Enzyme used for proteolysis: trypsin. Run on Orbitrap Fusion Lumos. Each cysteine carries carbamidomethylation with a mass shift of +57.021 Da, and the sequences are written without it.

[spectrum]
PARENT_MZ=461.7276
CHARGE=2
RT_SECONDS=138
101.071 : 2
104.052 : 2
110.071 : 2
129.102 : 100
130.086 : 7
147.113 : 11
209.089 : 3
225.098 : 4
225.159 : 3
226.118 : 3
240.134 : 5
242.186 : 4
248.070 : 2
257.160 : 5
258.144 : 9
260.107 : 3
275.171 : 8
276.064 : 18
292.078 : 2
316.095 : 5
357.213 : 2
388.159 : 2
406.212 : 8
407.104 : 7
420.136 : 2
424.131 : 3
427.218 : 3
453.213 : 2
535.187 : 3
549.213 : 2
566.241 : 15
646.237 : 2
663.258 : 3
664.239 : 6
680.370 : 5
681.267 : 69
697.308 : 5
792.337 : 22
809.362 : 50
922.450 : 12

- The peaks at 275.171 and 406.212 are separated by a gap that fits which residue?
  The observed gap, 131.041, agrees with the residue mass of methionine (M), 131.040.

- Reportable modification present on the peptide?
  No reportable modification.

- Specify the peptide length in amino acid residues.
  The peptide is 7 residues long.

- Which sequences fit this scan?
  LKDCMQK
Assignment confidence: 99%

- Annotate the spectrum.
  * 147.113 = y1
* 275.171 = y2
* 406.212 = y3
* 566.241 = y4
* 681.267 = y5
* 809.362 = y6
* 242.186 = b2
* 357.213 = b3
* 129.102 = y1-H2O
* 130.086 = y1-NH3
* 257.160 = y2-H2O
* 258.144 = y2-NH3
* 549.213 = y4-NH3
* 663.258 = y5-H2O
* 664.239 = y5-NH3
* 792.337 = y6-NH3
* 225.159 = b2-NH3
* 453.213 = p-NH3++
* 922.450 = p
* 248.070 = int(DC-CO)
* 260.107 = int(MQ)
* 276.064 = int(DC)
* 292.078 = int(CM)
* 407.104 = int(DCM)
* 420.136 = int(CMQ)
* 101.071 = imm Q
* 104.052 = imm M